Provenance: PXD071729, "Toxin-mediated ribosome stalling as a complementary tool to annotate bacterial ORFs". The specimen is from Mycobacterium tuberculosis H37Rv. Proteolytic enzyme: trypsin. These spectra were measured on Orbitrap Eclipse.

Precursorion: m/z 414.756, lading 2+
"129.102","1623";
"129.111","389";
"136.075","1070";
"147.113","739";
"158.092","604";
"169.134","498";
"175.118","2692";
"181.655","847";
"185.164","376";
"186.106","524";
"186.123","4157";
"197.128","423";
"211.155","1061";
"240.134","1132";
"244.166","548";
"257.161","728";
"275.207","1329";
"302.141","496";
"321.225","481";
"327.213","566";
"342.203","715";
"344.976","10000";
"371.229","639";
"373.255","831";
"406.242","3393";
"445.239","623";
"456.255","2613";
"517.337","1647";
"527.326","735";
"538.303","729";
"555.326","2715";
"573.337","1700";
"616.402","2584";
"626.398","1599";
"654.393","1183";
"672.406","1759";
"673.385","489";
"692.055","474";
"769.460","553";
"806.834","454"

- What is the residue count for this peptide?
  The peptide has 7 residues.

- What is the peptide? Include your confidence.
  RVAEVVR
Assignment confidence: 0.99

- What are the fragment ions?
  175.12 -> y1; 373.26 -> y3; 573.34 -> y5; 672.41 -> y6; 327.21 -> b3; 456.26 -> b4; 555.33 -> b5; 654.39 -> b6; 158.09 -> y1-NH3; 257.16 -> y2-NH3; 538.30 -> b5-NH3; 129.11 -> a1; 527.33 -> a5; 626.40 -> a6; 406.24 -> precursor-NH3 2+

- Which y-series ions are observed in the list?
  y1, y3, y5 and y6.

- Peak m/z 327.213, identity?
  The peak at m/z 327.213 is the ion b3, which here means the first 3 residues (RVA), charge 1+.

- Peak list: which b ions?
  b3, b4, b5 and b6.

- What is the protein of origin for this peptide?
  Probable cold shock-like protein B CspB (cspB, I6WZM9), residues 121 to 127.